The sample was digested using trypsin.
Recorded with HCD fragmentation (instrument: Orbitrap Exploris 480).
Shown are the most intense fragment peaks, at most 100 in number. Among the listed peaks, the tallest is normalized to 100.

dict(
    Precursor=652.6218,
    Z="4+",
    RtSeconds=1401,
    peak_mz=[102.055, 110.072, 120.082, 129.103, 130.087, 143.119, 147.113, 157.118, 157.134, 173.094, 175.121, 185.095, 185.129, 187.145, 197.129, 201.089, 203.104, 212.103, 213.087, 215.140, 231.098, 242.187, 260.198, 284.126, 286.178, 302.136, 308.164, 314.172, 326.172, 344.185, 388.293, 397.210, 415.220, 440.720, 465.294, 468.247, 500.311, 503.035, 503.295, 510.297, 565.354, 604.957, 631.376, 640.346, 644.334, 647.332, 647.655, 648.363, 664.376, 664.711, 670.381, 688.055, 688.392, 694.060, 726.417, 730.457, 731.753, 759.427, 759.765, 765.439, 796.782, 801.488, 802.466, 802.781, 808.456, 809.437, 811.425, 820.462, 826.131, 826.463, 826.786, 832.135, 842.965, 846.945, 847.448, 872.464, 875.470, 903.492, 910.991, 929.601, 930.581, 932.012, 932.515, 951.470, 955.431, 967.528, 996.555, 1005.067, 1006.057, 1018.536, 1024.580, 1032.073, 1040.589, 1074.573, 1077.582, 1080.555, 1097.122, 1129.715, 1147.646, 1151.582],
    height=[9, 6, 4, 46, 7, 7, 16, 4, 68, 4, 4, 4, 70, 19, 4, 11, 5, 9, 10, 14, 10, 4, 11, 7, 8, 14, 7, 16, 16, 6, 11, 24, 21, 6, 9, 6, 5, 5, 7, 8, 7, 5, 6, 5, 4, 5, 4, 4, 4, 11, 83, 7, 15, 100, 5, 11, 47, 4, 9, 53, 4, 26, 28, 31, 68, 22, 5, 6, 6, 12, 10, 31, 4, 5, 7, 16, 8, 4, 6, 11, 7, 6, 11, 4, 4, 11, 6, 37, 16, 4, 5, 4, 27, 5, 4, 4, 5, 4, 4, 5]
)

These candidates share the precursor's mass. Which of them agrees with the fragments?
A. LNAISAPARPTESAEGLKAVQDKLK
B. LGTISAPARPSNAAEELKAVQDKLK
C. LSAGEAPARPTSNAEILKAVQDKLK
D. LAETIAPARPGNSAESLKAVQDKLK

Select D (LAETIAPARPGNSAESLKAVQDKLK). The matched b and y ions number 8 for A, 8 for B, 8 for C and 23 for D.

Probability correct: 0.99
Interpreted peaks: {"102.055": "Imm-E", "129.103": "y1-H2O", "130.087": "y1-NH3", "147.113": "y1", "157.134": "a2", "173.094": "int(AE-CO)", "185.129": "b2", "187.145": "int(TI-CO)", "197.129": "int(TI-H2O)", "201.089": "int(AE)", "203.104": "int(ET-CO)", "213.087": "int(ET-H2O)", "215.140": "int(TI)", "231.098": "int(ET)", "242.187": "y2-H2O", "260.198": "y2", "284.126": "int(AET-H2O)", "286.178": "a3", "302.136": "int(AET)", "314.172": "b3", "326.172": "int(ETI-H2O)", "344.185": "int(ETI)", "388.293": "y3", "397.210": "b4-H2O", "415.220": "b4", "465.294": "y8²⁺", "510.297": "b5-H2O", "565.354": "y10²⁺", "631.376": "y5", "648.363": "prec-NH3⁴⁺", "670.381": "y19³⁺", "694.060": "y20³⁺", "730.457": "y6", "731.753": "y21³⁺", "765.439": "y22³⁺", "801.488": "y7", "808.456": "y23³⁺", "832.135": "y24³⁺", "842.965": "y16²⁺", "996.555": "y19-NH3²⁺", "1005.067": "y19²⁺", "1032.073": "y20-NH3²⁺", "1040.589": "y20²⁺", "1097.122": "y21²⁺", "1129.715": "y10", "1147.646": "y22²⁺"}